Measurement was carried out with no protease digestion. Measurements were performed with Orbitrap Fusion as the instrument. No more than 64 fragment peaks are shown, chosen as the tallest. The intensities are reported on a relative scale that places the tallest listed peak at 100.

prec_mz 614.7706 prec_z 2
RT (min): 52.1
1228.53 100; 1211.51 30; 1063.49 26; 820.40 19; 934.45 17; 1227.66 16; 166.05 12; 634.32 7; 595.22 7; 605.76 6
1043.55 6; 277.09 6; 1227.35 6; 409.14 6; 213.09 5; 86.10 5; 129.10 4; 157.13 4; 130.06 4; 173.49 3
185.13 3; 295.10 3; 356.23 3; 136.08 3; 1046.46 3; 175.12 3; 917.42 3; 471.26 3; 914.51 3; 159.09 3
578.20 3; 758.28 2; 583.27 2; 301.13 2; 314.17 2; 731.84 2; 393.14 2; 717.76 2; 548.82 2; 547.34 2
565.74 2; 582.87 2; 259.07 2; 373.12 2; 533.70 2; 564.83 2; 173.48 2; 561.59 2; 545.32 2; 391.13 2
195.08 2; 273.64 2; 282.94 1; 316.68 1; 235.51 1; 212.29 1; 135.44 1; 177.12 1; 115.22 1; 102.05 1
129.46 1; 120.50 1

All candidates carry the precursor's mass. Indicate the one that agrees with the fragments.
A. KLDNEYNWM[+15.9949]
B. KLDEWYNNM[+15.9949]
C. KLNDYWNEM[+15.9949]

(C)
Totals of matched b and y ions: 4 for A, 2 for B and 11 for C.

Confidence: secure
Identified fragments: immonium L/I 86.10; immonium E 102.05; immonium Y 136.08; immonium W 159.09; y1 166.05; y2-H2O 277.09; y2 295.10; b3 356.23; y3-H2O 391.13; int(NDY) 393.14; y3 409.14; b4 471.26; y4-NH3 578.20; y4 595.22; precursor-H2O(2+) 605.76; b5 634.32; y5 758.28; b6 820.40; b7-NH3 917.42; b7 934.45; b8-NH3 1046.46; b8 1063.49; precursor 1228.53